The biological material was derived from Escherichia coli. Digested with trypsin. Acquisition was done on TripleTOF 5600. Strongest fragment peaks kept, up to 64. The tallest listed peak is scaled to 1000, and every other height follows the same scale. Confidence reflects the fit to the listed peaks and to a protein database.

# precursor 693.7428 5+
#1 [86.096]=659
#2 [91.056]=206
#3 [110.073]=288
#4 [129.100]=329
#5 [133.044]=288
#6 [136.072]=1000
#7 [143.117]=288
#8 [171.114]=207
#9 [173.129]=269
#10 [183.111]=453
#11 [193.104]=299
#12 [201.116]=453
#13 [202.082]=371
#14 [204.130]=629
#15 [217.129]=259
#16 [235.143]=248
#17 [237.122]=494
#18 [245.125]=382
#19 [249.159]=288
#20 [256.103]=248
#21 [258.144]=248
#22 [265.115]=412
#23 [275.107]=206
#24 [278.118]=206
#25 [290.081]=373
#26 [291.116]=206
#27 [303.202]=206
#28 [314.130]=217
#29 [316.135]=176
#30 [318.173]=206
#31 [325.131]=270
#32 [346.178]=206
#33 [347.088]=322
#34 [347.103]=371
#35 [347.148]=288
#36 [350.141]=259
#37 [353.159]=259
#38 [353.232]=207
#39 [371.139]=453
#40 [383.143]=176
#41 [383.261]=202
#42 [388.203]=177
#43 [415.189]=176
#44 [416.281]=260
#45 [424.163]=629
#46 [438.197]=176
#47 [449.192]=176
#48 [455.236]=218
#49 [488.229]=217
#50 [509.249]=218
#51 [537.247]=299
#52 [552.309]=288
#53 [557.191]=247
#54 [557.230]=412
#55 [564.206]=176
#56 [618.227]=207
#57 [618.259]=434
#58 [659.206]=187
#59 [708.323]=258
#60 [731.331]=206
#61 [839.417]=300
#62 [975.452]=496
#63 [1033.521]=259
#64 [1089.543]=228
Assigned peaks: {"86.096": "imm. L/I", "110.073": "imm. H", "133.044": "imm. C(cam)", "303.202": "y3", "371.139": "b3-H2O", "416.281": "y4", "1033.521": "y10"}
Match: EVC[Carbamidomethyl]EGYVYNSIGIVTYLNPFIGHHNGDIVGK
Est. probability: 0.60
Also possible: none found
Neutral mass: 3463.678 Da